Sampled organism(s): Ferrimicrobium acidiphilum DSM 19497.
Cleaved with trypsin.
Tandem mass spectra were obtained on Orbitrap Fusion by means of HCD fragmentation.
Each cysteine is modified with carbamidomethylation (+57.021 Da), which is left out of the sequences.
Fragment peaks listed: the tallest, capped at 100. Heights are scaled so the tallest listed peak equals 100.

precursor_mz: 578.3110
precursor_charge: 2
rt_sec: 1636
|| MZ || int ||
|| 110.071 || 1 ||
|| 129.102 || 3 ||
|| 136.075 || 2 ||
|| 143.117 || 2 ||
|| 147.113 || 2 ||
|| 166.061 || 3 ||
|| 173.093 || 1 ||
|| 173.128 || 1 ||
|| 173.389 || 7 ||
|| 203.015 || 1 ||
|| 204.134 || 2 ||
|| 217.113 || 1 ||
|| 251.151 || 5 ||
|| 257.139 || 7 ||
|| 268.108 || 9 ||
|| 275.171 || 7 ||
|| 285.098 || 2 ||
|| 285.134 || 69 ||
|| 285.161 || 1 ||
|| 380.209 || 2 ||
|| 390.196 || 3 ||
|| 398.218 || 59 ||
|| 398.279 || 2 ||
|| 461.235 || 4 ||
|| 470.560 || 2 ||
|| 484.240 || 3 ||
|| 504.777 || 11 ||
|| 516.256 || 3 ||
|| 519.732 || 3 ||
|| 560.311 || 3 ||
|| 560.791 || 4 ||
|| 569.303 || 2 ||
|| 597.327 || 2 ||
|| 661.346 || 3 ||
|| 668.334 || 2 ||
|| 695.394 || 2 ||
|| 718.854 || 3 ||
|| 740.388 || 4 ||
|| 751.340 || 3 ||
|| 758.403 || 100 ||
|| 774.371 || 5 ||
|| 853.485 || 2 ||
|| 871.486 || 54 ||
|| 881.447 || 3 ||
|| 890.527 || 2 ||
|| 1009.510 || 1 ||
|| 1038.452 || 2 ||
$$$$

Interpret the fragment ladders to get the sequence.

The neutral mass is 1154.607 Da for the 2+ precursor at m/z 578.3110.

y-ion ladder, read starting at the C-terminus, from H2O plus a proton (19.018):
y1 147.113: +128.095 = K
y2 204.134: +57.021 = G
y3 275.171: +71.037 = A
y4 390.196: +115.025 = D
y5 461.235: +71.039 = A
y7 661.346: +200.111 = a gap that may be L/I + S, or T + V (this step gives no order)
y8 758.403: +97.057 = P
y9 871.486: +113.083 = L/I
From the last y ion up to MH+: 284.13 = a gap that may be F + H (this step gives no order)

b-ion series, N-terminus onward, starting at 1.007 (a proton):
b2 285.134: +284.127 = a gap that may be F + H (this step gives no order)
b3 398.218: +113.084 = L/I
b 695.394: +297.176 = unidentified residues
b 881.447: +186.053 = a gap that may be A + D, or E + G (this step gives no order)
b 1009.510: +128.063 = a gap that may be Q, or A + G (this step gives no order)
From: last b ion; to: whole peptide (MH+ - H2O); difference: 128.09 = K

Reading, N- to C-terminus: [284.127 Da]LP[200.111 Da]ADAGK (unresolved stretches are given as masses). Mass does not tell L from I, so L stands for either.

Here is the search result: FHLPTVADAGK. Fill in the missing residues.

Gap 284.127 -> FH (284.127)
Gap 200.111 -> TV (200.116)
Whole peptide: calculated 1154.608 Da, measured 1154.607.

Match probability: 99%
Fragment assignments:
147.113	y_1
204.134	y_2
275.171	y_3
390.196	y_4
461.235	y_5
661.346	y_7
758.403	y_8
871.486	y_9
504.777	y_10^2
285.134	b_2
398.218	b_3
695.394	b_6
881.447	b_8
1009.510	b_10
129.102	y_1-18
740.388	y_8-18
853.485	y_9-18
380.209	b_3-18
257.139	a_2
569.303	p-18^2
251.151	internal HL
484.240	internal PTVAD
110.071	Imm-H